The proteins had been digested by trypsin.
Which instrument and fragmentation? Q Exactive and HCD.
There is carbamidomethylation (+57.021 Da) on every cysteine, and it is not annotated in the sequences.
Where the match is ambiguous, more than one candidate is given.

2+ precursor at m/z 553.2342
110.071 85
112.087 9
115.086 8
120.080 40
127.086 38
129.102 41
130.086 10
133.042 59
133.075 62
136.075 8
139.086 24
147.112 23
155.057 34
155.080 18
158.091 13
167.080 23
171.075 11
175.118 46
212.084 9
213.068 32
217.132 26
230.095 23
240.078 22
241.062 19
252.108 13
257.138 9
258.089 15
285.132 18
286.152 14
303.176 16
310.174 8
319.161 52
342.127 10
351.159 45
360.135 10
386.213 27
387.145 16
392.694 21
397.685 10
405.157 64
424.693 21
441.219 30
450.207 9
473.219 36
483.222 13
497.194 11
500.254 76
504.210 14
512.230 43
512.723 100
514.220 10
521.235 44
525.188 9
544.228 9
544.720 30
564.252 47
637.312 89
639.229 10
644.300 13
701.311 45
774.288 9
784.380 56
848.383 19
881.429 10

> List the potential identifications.
1) CPFHNM[Oxidation]QR 99%

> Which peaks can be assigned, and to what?
175.118 y1, 303.176 y2, 450.207 y3, 564.252 y4, 701.311 y5, 351.159 y5^2, 848.383 y6, 424.693 y6^2, 473.219 y7^2, 258.089 b2, 405.157 b3, 158.091 y1-NH3, 286.152 y2-NH3, 386.213 y3-CH4SO, 500.254 y4-CH4SO, 637.312 y5-CH4SO, 319.161 y5-CH4SO^2, 784.380 y6-CH4SO, 392.694 y6-CH4SO^2, 881.429 y7-CH4SO, 441.219 y7-CH4SO^2, 240.078 b2-H2O, 387.145 b3-H2O, 639.229 b5-NH3, 133.042 a1, 230.095 a2, 521.235 parent-CH4SO^2, 544.228 parent-H2O^2, 544.720 parent-NH3^2, 110.071 immonium H, 112.087 immonium R-NH3, 120.080 immonium F

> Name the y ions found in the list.
y1, y2, y3, y4, y5, y6 and y7.

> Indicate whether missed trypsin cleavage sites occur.
No site was missed.

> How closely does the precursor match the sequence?
The deviation from the calculated m/z of 553.2369 is -4.9 ppm.